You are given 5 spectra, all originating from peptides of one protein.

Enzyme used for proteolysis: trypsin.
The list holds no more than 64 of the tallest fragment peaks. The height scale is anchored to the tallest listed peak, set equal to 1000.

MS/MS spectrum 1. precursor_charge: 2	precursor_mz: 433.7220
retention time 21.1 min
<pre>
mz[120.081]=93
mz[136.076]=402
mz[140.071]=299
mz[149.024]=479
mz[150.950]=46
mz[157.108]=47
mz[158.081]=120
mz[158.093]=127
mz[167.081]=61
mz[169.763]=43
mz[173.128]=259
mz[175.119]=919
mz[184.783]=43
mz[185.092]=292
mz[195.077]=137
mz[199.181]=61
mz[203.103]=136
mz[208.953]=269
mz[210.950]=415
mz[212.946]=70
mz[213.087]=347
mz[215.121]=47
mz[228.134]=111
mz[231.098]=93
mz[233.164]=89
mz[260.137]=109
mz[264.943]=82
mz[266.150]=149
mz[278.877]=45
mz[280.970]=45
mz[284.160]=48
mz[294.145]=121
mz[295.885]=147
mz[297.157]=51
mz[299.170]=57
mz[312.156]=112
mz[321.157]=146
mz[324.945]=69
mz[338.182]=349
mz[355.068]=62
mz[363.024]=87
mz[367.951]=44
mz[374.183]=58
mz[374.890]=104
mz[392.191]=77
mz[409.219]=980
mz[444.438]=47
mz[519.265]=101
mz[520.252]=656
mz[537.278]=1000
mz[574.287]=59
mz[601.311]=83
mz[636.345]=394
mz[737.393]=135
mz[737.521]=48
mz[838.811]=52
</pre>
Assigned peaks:
175.119	y1
338.182	y2
409.219	y3
537.278	y4
636.345	y5
737.393	y6
231.098	b2
157.108	y1-H2O
158.093	y1-NH3
321.157	y2-NH3
392.191	y3-NH3
519.265	y4-H2O
520.252	y4-NH3
213.087	b2-H2O
312.156	b3-H2O
203.103	a2
228.134	VQ internal
299.170	VQA internal
136.076	imm Y
Putative peptide: ETVQAYR
Assignment confidence: 0.99

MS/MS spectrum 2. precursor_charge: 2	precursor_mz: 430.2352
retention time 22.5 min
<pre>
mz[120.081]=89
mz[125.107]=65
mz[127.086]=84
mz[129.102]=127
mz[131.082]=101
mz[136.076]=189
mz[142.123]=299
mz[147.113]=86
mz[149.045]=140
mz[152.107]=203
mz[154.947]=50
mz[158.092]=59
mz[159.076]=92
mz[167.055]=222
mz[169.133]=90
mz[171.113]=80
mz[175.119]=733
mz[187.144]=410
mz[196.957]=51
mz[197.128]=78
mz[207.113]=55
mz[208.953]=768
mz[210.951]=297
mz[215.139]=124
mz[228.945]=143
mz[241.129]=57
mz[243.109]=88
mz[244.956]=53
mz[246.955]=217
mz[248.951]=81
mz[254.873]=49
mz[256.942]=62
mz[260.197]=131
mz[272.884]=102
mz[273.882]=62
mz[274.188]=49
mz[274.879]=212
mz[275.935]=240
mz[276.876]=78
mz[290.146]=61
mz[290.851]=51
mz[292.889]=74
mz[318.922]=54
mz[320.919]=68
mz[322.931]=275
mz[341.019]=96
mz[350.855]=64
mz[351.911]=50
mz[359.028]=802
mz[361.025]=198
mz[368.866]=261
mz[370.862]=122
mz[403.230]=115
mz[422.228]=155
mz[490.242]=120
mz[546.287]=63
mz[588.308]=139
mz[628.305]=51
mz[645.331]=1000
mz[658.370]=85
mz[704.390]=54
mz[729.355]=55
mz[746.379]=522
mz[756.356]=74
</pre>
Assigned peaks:
175.119	y1
290.146	y2
403.230	y3
588.308	y5
645.331	y6
746.379	y7
215.139	b2
158.092	y1-NH3
628.305	y6-NH3
729.355	y7-NH3
197.128	b2-H2O
187.144	a2
243.109	GGQ internal
Putative peptide: LTGGQLDR
Assignment confidence: 0.99

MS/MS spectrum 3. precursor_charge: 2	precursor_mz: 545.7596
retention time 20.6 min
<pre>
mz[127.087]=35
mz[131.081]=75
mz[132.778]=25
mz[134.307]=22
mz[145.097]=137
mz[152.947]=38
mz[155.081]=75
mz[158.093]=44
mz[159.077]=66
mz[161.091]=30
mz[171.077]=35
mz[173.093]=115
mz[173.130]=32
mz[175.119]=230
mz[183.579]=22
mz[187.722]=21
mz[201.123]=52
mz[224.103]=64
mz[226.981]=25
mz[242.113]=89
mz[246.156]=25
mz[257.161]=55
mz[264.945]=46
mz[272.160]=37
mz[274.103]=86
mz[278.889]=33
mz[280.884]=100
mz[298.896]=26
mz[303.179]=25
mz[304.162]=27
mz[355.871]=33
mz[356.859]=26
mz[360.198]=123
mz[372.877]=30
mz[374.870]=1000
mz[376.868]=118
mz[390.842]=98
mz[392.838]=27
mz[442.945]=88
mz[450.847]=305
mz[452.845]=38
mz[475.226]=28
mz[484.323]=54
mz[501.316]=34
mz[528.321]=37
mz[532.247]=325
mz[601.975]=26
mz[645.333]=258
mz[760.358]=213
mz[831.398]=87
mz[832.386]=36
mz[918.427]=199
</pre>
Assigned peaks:
175.119	y1
246.156	y2
360.198	y3
475.226	y4
532.247	y5
645.333	y6
760.358	y7
831.398	y8
918.427	y9
173.093	b2
158.093	y1-NH3
155.081	b2-H2O
242.113	b3-H2O
145.097	a2
274.103	SAD internal
Putative peptide: ATSADIGDNAR
Assignment confidence: 0.99

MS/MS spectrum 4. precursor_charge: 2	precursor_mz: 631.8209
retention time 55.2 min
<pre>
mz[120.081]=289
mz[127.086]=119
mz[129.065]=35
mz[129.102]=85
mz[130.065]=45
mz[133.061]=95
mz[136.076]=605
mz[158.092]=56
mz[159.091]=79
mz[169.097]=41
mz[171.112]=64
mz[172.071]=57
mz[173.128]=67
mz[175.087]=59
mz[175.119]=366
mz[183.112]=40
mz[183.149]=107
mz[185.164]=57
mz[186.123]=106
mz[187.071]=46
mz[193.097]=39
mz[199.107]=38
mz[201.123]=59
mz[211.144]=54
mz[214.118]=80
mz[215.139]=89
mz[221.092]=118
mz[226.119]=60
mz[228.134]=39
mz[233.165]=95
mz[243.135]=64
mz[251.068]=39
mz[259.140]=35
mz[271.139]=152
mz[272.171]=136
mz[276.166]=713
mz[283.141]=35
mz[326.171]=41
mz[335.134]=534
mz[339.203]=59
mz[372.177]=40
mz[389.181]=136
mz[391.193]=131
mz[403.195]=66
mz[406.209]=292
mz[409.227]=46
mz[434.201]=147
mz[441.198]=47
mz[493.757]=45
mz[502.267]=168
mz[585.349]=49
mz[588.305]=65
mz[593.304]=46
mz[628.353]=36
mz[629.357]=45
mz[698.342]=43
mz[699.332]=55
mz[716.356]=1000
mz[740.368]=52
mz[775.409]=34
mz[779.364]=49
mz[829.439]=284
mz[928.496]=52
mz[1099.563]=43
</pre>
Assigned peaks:
175.119	y1
276.166	y2
391.193	y3
716.356	y6
829.439	y7
1099.563	y10
221.092	b2
335.134	b3
434.201	b4
158.092	y1-NH3
259.140	y2-NH3
698.342	y6-H2O
699.332	y6-NH3
193.097	a2
406.209	a4
172.071	GN internal
183.149	IP-CO internal
186.123	NV-CO internal
211.144	IP internal
214.118	NV internal
271.139	GNV internal
326.171	PLD internal
441.198	PLDD internal
136.076	imm Y
Putative peptide: YGNVIPLDDTR
Assignment confidence: 0.99

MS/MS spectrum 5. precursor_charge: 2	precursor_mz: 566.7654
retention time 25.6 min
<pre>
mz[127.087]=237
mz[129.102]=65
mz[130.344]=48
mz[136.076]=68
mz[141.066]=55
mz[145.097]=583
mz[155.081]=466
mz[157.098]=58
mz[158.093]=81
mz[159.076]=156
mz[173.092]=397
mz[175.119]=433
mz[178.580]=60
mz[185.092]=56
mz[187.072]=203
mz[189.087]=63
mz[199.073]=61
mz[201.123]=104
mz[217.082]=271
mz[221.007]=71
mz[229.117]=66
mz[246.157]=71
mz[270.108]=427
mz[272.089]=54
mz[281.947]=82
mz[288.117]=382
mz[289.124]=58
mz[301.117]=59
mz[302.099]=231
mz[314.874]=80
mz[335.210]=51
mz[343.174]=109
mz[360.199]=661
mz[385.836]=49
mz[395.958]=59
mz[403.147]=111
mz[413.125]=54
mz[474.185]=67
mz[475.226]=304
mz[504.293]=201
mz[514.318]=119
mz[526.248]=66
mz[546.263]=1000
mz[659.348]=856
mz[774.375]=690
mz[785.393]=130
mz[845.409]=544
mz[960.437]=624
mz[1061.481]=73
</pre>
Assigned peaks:
175.119	y1
246.157	y2
360.199	y3
475.226	y4
546.263	y5
659.348	y6
774.375	y7
845.409	y8
960.437	y9
1061.481	y10
173.092	b2
288.117	b3
474.185	b5
158.093	y1-NH3
343.174	y3-NH3
155.081	b2-H2O
270.108	b3-H2O
145.097	a2
159.076	DA-CO internal
187.072	DA internal
189.087	TD-CO internal
199.073	TD-H2O internal
201.123	DL-CO internal
217.082	TD internal
229.117	DL internal
301.117	ADN internal
302.099	DAD internal
403.147	TDAD internal
Putative peptide: ATDADLADNAR
Assignment confidence: 0.99

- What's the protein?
  protein-tyrosine-phosphatase (PTSG_11235, F2USU1, Salpingoeca rosetta).